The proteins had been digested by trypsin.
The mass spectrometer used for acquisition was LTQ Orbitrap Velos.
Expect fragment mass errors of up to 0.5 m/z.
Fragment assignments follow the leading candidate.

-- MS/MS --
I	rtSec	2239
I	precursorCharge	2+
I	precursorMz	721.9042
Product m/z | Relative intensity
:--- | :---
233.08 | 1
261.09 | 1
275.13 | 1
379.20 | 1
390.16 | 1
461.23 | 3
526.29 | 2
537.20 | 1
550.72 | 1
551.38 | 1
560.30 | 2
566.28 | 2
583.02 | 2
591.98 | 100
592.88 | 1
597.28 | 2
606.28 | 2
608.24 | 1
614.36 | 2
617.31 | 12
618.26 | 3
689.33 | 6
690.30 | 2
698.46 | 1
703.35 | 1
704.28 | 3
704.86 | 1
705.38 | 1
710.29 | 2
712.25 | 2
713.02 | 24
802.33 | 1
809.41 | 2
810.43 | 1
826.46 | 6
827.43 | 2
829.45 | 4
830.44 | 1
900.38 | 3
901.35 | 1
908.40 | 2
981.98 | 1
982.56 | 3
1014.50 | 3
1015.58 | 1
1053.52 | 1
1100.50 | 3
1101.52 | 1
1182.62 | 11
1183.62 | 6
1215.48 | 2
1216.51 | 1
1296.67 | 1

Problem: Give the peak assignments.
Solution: 591.98 = y13++; 713.02 = precursor-H2O++; 617.31 = y7; 1182.62 = y13; 826.46 = b8; 1183.62 = y13 isotope; 829.45 = y9; 900.38 = y10; 982.56 = b10; 461.23 = y5; 618.26 = y7 isotope; 1014.50 = y11; 526.29 = b5-NH3; 614.36 = b6; 809.41 = b8-NH3; 827.43 = b8 isotope; 710.29 = b7-NH3; 560.30 = y6; 390.16 = y4; 830.44 = y9 isotope; 275.13 = y3; 810.43 = b8-NH3 isotope; 901.35 = y10 isotope; 1296.67 = b14; 1015.58 = y11 isotope

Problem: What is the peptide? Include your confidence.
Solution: FLPANALVGVADGAK (0.99)